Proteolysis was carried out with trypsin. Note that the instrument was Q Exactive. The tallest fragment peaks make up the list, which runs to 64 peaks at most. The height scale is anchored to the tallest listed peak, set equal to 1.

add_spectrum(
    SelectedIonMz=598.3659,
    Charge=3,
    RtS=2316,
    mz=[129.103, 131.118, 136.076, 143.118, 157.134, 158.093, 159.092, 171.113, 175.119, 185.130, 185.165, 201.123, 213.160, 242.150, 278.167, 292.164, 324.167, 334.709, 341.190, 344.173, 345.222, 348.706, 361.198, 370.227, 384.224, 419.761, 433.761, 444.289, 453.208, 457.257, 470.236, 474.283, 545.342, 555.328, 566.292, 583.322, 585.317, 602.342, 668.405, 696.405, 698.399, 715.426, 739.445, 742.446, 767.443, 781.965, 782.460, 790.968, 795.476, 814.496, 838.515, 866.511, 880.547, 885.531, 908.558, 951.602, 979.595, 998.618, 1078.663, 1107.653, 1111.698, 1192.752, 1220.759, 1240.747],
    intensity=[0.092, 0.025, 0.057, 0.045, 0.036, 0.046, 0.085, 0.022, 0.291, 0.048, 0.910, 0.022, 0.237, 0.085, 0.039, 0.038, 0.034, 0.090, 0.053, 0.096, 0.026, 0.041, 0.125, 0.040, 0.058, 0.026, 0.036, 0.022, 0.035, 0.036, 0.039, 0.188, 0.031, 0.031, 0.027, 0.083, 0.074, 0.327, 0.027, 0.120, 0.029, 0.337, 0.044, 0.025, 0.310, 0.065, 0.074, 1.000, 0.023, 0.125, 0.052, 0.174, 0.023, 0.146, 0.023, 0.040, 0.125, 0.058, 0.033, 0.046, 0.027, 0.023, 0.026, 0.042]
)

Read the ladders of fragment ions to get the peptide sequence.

The precursor is at m/z 598.3659, its charge is 3+, and its neutral mass is 1792.076 Da.

With water plus a proton (19.018) as the starting point, the y ladder from the C-terminus reads:
y1 175.119: +156.101 = R
y2 361.198: +186.079 = W
y3 474.283: +113.085 = L/I
y4 602.342: +128.059 = Q
y5 715.426: +113.084 = L/I
y6 814.496: +99.070 = V
y7 885.531: +71.035 = A
y8 998.618: +113.087 = L/I
y9 1111.698: +113.080 = L/I
y10 1240.747: +129.049 = E
Delta (MH+ - last y): 552.34 = unidentified residues

b ladder as read from the N-terminus, with a proton (1.007) as the base:
b2 213.160: +212.153 = perhaps L/I + V (order unknown)
b ion 795.476: +582.316 = unidentified residues
b ion 908.558: +113.082 = L/I
b ion 979.595: +71.037 = A
b ion 1078.663: +99.068 = V

Given the precursor mass, the b ion at 213.160 and the y ion at 1240.747 break bonds that are 340.18 apart: unidentified residues

Partial sequence: (212.153 Da)(340.18 Da)ELLAVLQLWR. Any L could be I.

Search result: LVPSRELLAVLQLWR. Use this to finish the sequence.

212.153 = LV (calculated 212.152)
340.18 = PSR (calculated 340.186)
Whole peptide: calculated 1792.072 Da, measured 1792.076.

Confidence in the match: 99%
Annotation:
  175.119 y1
  361.198 y2
  474.283 y3
  602.342 y4
  715.426 y5
  814.496 y6
  885.531 y7
  998.618 y8
  1111.698 y9
  1240.747 y10
  742.446 y12++
  790.968 y13++
  213.160 b2
  795.476 b7
  908.558 b8
  979.595 b9
  1078.663 b10
  158.093 y1-NH3
  344.173 y2-NH3
  457.257 y3-NH3
  585.317 y4-NH3
  698.399 y5-NH3
  781.965 y13-H2O++
  782.460 y13-NH3++
  185.165 a2
  951.602 a9
  143.118 AV-CO internal
  157.134 LA-CO internal
  171.113 AV internal
  185.130 LA internal
  242.150 LQ internal
  470.236 PSRE internal
  583.322 PSREL internal
  696.405 PSRELL internal
  159.092 Imm-W